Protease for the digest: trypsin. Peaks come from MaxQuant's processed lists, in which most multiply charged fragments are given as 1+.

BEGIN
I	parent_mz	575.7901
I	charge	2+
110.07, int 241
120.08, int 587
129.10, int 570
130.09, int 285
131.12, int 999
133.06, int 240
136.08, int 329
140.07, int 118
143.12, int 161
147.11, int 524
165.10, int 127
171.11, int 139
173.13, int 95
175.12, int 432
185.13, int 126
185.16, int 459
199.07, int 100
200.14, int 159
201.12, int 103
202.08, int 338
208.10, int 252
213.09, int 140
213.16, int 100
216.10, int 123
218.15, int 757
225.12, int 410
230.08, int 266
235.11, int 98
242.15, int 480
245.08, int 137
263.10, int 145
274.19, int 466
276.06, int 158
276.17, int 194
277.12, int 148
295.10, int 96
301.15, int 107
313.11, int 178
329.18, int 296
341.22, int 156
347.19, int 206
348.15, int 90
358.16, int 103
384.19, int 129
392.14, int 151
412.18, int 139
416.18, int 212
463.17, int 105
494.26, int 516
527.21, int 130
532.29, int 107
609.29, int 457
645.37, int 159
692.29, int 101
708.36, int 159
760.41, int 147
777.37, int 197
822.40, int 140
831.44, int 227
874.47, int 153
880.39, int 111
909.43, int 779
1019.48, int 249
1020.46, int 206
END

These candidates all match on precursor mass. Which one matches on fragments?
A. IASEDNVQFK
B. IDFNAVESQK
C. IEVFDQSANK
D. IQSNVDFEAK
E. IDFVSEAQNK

It is D, IQSNVDFEAK. Matches among the b and y ions: 2 for A, 1 for B, 1 for C, 10 for D and 1 for E.

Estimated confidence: very high
Annotated peaks: imm(F) = 120.08, y1-H2O = 129.10, y1-NH3 = 130.09, y1 = 147.11, y2-H2O = 200.14, y2-NH3 = 201.12, y2 = 218.15, b2-NH3 = 225.12, b2 = 242.15, internal SNV = 301.15, b3 = 329.18, y3 = 347.19, internal FEA = 348.15, internal DFE = 392.14, internal SNVD = 416.18, y4 = 494.26, y5 = 609.29, y6 = 708.36, y7 = 822.40, y8 = 909.43, y9-H2O = 1019.48, y9-NH3 = 1020.46